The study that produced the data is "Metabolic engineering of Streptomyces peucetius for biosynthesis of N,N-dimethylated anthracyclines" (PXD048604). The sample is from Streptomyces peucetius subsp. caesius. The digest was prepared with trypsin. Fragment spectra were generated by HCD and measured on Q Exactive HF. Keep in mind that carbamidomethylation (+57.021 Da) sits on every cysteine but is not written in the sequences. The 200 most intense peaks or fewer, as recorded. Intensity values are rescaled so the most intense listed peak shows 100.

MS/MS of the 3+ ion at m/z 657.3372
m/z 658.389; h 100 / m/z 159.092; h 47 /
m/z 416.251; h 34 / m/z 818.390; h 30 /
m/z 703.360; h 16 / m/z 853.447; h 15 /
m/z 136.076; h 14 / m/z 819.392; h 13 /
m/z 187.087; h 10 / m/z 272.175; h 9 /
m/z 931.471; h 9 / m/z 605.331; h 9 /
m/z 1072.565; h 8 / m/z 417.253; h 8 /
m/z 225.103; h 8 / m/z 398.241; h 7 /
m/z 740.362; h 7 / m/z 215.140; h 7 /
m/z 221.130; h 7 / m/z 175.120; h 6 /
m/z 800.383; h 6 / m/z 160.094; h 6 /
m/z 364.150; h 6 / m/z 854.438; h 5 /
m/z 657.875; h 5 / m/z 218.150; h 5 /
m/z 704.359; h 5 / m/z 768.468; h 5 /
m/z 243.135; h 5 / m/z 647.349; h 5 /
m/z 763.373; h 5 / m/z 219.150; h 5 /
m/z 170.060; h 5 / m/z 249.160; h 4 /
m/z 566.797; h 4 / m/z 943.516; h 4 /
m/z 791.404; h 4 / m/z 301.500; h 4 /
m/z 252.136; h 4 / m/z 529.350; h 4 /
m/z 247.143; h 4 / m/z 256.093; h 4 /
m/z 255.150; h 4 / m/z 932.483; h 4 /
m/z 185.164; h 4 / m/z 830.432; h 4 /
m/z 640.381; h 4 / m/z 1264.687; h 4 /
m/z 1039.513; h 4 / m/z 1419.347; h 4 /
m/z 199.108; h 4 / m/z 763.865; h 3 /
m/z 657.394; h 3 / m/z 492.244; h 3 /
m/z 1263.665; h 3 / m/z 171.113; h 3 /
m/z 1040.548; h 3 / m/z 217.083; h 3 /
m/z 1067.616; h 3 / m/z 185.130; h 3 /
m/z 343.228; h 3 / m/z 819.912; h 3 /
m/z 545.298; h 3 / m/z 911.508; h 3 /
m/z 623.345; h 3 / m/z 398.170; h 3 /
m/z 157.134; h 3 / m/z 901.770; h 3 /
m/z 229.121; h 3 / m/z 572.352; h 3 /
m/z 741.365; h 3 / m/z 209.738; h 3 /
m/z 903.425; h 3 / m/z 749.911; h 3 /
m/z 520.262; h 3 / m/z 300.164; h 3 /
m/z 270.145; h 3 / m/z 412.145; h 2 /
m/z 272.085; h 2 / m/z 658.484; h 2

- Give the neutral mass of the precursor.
  1968.990 Da, i.e. (m/z − 1.00728) × 3.

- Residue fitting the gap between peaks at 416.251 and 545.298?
  Measured gap 129.047 versus residue mass 129.043: a match to glutamate (E).

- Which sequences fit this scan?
  TFKAEYIWIDGTEPTAK - 99%

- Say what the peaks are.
  218.150: y2 | 416.251: y4 | 545.298: y5 | 703.360: y7 | 818.390: y8 | 931.471: y9 | 740.362: b6 | 853.447: b7 | 1039.513: b8 | 520.262: b8++ | 398.241: y4-H2O | 800.383: y8-H2O | 221.130: a2 | 171.113: PT-CO internal | 199.108: PT internal | 229.121: ID internal | 252.136: PTA-H2O internal | 270.145: PTA internal | 364.150: AEY internal | 492.244: KAEY internal | 136.076: imm. Y | 159.092: imm. W | 160.094: imm. W M+1 | 417.253: y4 M+1 | 704.359: y7 M+1 | 741.365: b6 M+1 | 819.392: y8 M+1 | 932.483: y9 M+1

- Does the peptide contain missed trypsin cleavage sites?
  1, on the C-terminal side of K3.

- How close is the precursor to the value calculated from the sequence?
  m/z calculated: 657.3350. Resulting error: +3.3 ppm.